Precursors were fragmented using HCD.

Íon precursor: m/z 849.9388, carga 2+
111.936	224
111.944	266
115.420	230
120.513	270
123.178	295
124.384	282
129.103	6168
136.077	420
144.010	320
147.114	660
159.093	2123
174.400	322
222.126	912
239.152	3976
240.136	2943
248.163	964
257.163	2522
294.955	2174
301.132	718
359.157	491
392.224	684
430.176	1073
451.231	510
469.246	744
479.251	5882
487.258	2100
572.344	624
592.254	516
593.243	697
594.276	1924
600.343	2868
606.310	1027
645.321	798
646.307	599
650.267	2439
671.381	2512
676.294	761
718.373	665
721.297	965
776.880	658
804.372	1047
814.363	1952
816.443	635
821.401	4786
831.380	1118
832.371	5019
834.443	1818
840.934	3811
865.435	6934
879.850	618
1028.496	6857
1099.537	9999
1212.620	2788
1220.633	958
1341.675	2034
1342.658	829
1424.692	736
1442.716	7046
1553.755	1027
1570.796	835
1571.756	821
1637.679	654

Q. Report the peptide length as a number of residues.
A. A total of 16 residues.

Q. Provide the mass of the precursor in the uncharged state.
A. A neutral mass of 1697.863 Da follows from (m/z − 1.00728) × 2.

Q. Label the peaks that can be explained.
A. 129.103 y1-H2O | 136.077 Y immonium | 147.114 y1 | 239.152 b2-H2O | 240.136 b2-NH3 | 248.163 y2 | 257.163 b2 | 392.224 y4 | 469.246 b4-H2O | 479.251 y5 | 487.258 b4 | 572.344 a5 | 594.276 y6 | 600.343 b5 | 645.321 b12-H2O++ | 671.381 b6 | 776.880 b15++ | 816.443 b7-H2O | 834.443 b7 | 840.934 p-H2O++ | 865.435 y9 | 1028.496 y10 | 1099.537 y11 | 1212.620 y12 | 1220.633 b11 | 1341.675 y13 | 1424.692 y14-H2O | 1442.716 y14 | 1553.755 y15-NH3 | 1570.796 y15

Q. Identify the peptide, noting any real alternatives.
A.
1. KQTEIAYGTLDSGSTK, probability 99%

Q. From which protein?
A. Glutamate receptor 2 (GRIA2, P42262), residues 662 to 677 (other genes whose proteins hold it: 2).

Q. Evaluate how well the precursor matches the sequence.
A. A theoretical m/z of 849.9309 puts the error at +9.3 ppm.